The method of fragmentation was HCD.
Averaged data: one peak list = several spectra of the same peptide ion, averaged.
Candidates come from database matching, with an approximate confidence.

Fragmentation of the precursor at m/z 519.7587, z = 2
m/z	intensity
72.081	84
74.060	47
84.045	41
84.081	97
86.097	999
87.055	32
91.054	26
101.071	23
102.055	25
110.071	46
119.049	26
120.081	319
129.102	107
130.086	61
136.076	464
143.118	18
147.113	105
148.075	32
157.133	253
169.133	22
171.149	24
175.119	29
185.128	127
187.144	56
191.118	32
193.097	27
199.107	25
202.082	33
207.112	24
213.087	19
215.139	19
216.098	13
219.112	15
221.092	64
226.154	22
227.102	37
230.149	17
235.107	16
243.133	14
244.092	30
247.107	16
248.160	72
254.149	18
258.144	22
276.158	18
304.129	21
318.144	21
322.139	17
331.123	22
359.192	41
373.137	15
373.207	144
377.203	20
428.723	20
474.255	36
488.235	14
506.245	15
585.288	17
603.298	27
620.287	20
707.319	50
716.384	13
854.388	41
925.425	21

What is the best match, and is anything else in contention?
IAFSNEETK 0.95

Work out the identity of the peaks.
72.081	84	?
74.060	47	T immonium
84.045	41	E-18 immonium
84.081	97	K-17 immonium
86.097	999	L/I immonium
87.055	32	N immonium
91.054	26	?
101.071	23	?
102.055	25	E immonium
110.071	46	?
119.049	26	?
120.081	319	F immonium
129.102	107	y1-18
130.086	61	y1-17
136.076	464	?
143.118	18	?
147.113	105	y1
148.075	32	?
157.133	253	a2
169.133	22	?
171.149	24	?
175.119	29	?
185.128	127	b2
187.144	56	?
191.118	32	AF-28 internal
193.097	27	?
199.107	25	?
202.082	33	SN internal
207.112	24	FS-28 internal
213.087	19	?
215.139	19	?
216.098	13	NE-28 internal
219.112	15	AF internal
221.092	64	?
226.154	22	?
227.102	37	?
230.149	17	y2-18
235.107	16	FS internal
243.133	14	?
244.092	30	NE internal
247.107	16	?
248.160	72	y2
254.149	18	?
258.144	22	?
276.158	18	?
304.129	21	?
318.144	21	?
322.139	17	?
331.123	22	SNE internal
359.192	41	y3-18
373.137	15	NEE internal
373.207	144	?
377.203	20	y3
428.723	20	?
474.255	36	?
488.235	14	y4-18
506.245	15	y4
585.288	17	?
603.298	27	?
620.287	20	y5
707.319	50	y6
716.384	13	?
854.388	41	y7
925.425	21	y8

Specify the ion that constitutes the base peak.
At m/z 86.097: L/I immonium, corresponding to the immonium ion of leucine or isoleucine.

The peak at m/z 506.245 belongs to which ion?
Peak m/z 506.245 -> y4: the last 4 residues (EETK), charge 1+.

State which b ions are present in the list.
b2.